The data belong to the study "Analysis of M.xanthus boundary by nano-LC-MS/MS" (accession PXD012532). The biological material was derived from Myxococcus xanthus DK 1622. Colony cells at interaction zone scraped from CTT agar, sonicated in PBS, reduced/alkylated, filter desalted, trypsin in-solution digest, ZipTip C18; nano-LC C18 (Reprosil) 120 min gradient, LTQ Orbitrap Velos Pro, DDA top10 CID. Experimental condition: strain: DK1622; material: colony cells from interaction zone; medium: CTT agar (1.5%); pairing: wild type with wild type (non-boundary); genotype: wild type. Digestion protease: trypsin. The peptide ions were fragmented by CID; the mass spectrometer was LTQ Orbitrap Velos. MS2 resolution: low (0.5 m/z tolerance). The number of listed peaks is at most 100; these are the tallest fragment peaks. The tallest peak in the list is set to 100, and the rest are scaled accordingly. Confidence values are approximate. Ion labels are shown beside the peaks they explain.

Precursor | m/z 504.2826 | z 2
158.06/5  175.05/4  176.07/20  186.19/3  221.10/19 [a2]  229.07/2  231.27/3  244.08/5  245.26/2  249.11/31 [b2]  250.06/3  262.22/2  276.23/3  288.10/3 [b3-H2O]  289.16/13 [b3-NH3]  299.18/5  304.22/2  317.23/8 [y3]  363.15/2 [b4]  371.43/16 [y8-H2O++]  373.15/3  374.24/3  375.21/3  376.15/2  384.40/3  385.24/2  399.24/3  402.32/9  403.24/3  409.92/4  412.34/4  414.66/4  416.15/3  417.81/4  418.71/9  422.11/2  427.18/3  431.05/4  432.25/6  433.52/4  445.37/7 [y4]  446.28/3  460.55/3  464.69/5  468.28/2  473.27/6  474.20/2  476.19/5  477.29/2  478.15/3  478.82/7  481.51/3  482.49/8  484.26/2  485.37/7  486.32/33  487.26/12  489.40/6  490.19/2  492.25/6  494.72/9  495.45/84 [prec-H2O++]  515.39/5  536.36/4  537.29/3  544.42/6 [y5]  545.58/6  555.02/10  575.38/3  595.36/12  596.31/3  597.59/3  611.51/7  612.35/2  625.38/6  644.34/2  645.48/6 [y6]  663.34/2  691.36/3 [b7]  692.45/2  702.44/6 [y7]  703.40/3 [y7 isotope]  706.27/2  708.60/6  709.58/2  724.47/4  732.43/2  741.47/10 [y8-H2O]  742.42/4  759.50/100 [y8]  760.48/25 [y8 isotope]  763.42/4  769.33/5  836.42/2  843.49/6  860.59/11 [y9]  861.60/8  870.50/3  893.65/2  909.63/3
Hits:
  FTGGTVQGLK (99%)
Modified residues: none
Molecular formula: C45H74N12O14
Intensity explained: 48%
Backbone bonds with an ion: 7 of 9
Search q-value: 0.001
Protein match: Peptidase, M16 (Pitrilysin) family (MXAN_2091, Q1DAK3)
Residues: 213-222
Protein's organism: Myxococcus xanthus
Measured neutral mass: 1006.551 Da
Termini: one end was not made by the enzyme
Stretches of unproven order: G8-K10